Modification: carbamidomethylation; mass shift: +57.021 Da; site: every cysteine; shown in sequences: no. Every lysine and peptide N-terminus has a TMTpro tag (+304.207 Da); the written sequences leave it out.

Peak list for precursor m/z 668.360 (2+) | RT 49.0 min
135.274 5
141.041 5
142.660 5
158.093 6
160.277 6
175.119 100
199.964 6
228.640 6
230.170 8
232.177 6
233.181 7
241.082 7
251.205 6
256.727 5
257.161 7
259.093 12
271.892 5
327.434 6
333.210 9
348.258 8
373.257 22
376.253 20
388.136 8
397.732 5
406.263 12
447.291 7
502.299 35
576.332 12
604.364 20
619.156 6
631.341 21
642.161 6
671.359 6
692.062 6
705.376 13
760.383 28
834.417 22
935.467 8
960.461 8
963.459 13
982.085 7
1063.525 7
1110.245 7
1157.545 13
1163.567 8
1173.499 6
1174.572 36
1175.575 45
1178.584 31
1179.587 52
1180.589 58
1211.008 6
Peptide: AAEEEEVVR
P(correct): 99%
Modified residues: only the fixed ones
Chemical formula: C50[13C]7H95N13[15N]2O21
Theoretical neutral mass: 1334.7002 Da
Bonds covered: 7 of 8
Protein: Diacylglycerol kinase (Dgkz, A0A8I6GM44)
Location: 20-28
Neutral mass: 1334.705 Da
Order not shown by the fragments: none
Ions assigned: {"y(1)": 175.119, "y(3)": 373.257, "y(4)": 502.299, "y(5)": 631.341, "y(6)": 760.383, "y(8)": 960.461, "b(1)": 376.253, "b(2)": 447.291, "b(3)": 576.332, "b(4)": 705.376, "b(5)": 834.417, "b(6)": 963.459, "y(1)-17": 158.093, "y(2)-17": 257.161, "a(1)": 348.258, "a(6)": 935.467, "EE-18 internal": 241.082, "EE internal": 259.093, "EEE internal": 388.136}

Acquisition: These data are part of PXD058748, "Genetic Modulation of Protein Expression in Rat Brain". The sample material stems from Rattus norvegicus. Conditions of this sample: material: whole brain. enzyme=trypsin. Instrument: Orbitrap Fusion; fragmentation: HCD.